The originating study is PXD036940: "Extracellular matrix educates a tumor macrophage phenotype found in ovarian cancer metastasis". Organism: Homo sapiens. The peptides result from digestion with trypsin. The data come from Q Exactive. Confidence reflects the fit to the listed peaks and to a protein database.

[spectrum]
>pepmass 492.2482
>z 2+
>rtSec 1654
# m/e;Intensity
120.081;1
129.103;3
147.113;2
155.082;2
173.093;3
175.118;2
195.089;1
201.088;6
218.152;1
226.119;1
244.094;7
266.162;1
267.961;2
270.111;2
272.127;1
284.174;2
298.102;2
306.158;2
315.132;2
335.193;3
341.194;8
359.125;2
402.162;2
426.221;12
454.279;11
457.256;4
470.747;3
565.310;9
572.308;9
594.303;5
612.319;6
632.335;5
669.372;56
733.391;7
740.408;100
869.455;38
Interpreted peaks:
ion	m/z
y1 +K	147.113
y2 +H	284.174
y3 +G	341.194
y4 +L	454.279
y6 +SQ	669.372
y6++	335.193
y7 +A	740.408
y8 +E	869.455
b2 +(carb)-AE	244.094
b3 +A	315.132
b4 +S	402.162
y1-H2O	129.103
y2-H2O	266.162
y5-NH3	565.310
y8-H2O++	426.221
EA-CO internal	173.093
GH internal	195.089
EA internal	201.088
Peptide candidates:
- (carb)-AEASQLGHK 85%
Molecular formula: C40H66N14O15
Theoretical neutral mass: 982.4832 Da
Share of listed intensity explained: 83%
Species: Homo sapiens
Measured neutral mass: 982.482 Da